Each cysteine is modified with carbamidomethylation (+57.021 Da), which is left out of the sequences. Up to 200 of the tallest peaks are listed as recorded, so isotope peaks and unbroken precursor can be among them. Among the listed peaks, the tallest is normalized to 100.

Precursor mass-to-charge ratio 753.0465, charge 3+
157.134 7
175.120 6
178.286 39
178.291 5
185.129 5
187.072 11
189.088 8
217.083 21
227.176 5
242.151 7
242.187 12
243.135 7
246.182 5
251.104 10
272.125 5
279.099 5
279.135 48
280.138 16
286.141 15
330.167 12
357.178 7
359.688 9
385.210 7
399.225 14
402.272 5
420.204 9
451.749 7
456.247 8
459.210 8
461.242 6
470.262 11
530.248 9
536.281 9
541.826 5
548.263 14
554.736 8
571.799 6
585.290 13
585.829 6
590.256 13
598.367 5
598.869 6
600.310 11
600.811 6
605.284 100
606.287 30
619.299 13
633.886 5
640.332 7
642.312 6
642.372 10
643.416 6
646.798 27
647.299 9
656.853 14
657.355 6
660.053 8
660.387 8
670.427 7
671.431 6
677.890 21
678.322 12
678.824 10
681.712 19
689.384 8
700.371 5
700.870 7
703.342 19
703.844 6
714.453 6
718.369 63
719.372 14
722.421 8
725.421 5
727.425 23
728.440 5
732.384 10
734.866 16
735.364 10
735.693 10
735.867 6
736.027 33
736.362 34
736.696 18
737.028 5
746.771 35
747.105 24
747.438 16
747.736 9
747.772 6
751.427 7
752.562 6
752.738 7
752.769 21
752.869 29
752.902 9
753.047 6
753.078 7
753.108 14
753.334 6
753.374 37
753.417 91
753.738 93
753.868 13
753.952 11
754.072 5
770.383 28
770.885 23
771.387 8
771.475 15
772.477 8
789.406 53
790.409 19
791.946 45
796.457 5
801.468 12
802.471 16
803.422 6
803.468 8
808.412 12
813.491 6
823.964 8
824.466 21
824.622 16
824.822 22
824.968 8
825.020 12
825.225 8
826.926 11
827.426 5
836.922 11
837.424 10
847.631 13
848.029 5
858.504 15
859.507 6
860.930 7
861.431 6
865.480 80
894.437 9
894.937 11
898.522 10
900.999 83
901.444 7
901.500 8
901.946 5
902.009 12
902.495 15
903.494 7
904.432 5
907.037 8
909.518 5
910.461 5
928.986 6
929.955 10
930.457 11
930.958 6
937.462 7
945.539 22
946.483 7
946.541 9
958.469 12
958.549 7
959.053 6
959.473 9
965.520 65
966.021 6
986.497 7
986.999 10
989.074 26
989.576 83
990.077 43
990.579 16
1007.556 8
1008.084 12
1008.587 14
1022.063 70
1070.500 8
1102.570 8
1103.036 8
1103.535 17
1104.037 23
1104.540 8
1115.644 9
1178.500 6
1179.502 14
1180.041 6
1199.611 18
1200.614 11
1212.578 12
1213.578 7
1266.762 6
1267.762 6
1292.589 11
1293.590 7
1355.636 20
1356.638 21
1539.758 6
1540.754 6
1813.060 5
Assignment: not identified
Neutral mass: 2256.118 Da

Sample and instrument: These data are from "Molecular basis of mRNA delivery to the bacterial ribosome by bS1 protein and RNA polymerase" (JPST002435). This one is from Escherichia coli. Recorded for this sample: fraction: peptide SEC fraction 7. The protease used was trypsin. Mass spectrometer Orbitrap Fusion Lumos, fragmentation HCD.